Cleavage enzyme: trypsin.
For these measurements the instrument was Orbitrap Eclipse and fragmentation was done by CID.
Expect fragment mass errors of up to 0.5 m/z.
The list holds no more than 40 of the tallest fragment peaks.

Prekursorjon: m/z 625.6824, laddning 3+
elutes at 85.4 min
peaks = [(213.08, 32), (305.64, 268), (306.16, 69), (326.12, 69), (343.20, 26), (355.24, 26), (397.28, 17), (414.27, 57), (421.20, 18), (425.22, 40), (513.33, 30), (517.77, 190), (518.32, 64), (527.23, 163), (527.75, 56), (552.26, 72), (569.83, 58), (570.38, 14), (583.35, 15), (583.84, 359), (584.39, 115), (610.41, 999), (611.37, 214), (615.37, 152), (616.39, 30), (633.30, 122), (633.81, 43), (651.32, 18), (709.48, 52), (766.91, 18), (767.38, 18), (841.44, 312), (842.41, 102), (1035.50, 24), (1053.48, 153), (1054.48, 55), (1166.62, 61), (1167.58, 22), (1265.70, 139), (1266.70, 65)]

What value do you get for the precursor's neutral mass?
Neutral mass = 3 × (m/z − 1.00728) = 1874.025 Da.

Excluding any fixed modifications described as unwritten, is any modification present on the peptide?
Yes. To report: a TMTpro tag on the N-terminus.

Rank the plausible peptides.
#1 [TMTpro]-YFPEPDLVPVAPAR	confident, 99%

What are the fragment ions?
343.20 → y3
414.27 → y4
513.33 → y5
610.41 → y6
305.64 → y6++
709.48 → y7
355.24 → y7++
517.77 → y10++
615.37 → b2
841.44 → b4
1053.48 → b6
527.23 → b6++
1166.62 → b7
583.84 → b7++
1265.70 → b8
633.30 → b8++
326.12 → y3-NH3
1035.50 → b6-H2O
611.37 → y6 isotope
616.39 → b2 isotope
842.41 → b4 isotope
1054.48 → b6 isotope
1167.58 → b7 isotope
1266.70 → b8 isotope

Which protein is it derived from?
Aspartyl/glutamyl-tRNA(Asn/Gln) amidotransferase subunit B (gatB, A0A291QGN3), residues 297 to 310.